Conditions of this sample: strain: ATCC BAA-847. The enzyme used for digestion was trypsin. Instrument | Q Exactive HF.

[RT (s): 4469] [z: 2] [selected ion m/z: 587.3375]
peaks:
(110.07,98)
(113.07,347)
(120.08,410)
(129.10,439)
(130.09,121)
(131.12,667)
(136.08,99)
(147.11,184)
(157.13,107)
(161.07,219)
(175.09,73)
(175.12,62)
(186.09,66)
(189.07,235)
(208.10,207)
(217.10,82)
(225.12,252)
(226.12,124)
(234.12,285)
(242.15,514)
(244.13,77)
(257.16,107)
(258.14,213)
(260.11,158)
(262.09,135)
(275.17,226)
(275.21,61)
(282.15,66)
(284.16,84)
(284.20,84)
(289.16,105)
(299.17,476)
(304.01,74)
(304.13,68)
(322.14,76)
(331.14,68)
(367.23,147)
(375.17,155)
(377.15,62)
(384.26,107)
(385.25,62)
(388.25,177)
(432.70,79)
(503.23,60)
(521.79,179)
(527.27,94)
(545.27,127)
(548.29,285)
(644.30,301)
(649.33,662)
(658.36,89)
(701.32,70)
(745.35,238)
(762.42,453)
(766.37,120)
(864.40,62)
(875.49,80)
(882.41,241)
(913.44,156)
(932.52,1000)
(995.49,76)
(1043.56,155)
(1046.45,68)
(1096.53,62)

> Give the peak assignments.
{"y1 +K": 147.11, "y2 +Q": 275.17, "y3 +I": 388.25, "y4 +C[Carbamidomethyl]": 548.29, "y5 +T": 649.33, "y6 +I": 762.42, "y8 +GL": 932.52, "b2 +LQ": 242.15, "b3 +G": 299.17, "y1-H2O": 129.10, "y1-NH3": 130.09, "y2-H2O": 257.16, "y2-NH3": 258.14, "y9-NH3": 1043.56, "y9-H2O²⁺": 521.79, "b2-NH3": 225.12, "b3-NH3": 282.15, "QG internal": 186.09, "TC[Carbamidomethyl] internal": 262.09, "GLI internal": 284.20, "ITC[Carbamidomethyl] internal": 375.17, "GLIT internal": 385.25, "TC[Carbamidomethyl]IQ internal": 503.23}

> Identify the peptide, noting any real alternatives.
LQGLITC[Carbamidomethyl]IQK (0.99)
Apparently also in the isolation window: GMAALGYTLHTPEENR (3+, m/z 587.29): y1 175.12, b2 189.07, b3 260.11, y2 289.16, b4 331.14, y5 644.30, y6 745.35, y7 882.41, y8 995.49